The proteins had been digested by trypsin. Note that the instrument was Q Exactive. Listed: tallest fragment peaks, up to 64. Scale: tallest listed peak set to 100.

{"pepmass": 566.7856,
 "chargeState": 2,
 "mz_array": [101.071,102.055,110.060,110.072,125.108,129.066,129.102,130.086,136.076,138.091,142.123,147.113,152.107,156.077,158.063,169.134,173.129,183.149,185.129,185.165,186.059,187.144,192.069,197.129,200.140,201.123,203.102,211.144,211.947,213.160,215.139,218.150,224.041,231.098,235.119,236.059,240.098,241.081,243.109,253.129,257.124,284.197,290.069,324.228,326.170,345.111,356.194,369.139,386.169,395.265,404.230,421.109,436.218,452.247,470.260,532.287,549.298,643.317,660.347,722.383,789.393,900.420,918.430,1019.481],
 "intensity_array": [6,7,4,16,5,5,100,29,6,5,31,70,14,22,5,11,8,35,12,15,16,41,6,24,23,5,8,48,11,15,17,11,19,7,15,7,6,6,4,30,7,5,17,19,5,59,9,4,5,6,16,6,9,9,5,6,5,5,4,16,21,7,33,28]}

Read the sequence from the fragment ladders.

The 2+ precursor ion, m/z 566.7856, has neutral mass 1131.557 Da.

Beginning at water plus a proton (19.018), read the y ions from the C-terminus:
y1 147.113: +128.095 = K
y2 218.150: +71.037 = A
y3 404.230: +186.080 = W
y4 532.287: +128.057 = Q
y5 660.347: +128.060 = Q
y6 789.393: +129.046 = E
y7 918.430: +129.037 = E
y8 1019.481: +101.051 = T
From the last y ion to the intact peptide (MH+): 113.08 = L/I

The match is the peptide LTEEQQWAK. Its calculated mass is 1131.556 Da. The masses do not tell L from I, so that choice is not read from the ladders.

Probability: 99%
Marked peaks: immonium Q at 101.071 | immonium E at 102.055 | y1-H2O at 129.102 | y1-NH3 at 130.086 | y1 at 147.113 | a2 at 187.144 | b2-H2O at 197.129 | y2-H2O at 200.140 | y2-NH3 at 201.123 | b2 at 215.139 | y2 at 218.150 | b3-H2O at 326.170 | internal EQQ at 386.169 | y3 at 404.230 | y4 at 532.287 | y5-NH3 at 643.317 | y5 at 660.347 | y6 at 789.393 | y7-H2O at 900.420 | y7 at 918.430 | y8 at 1019.481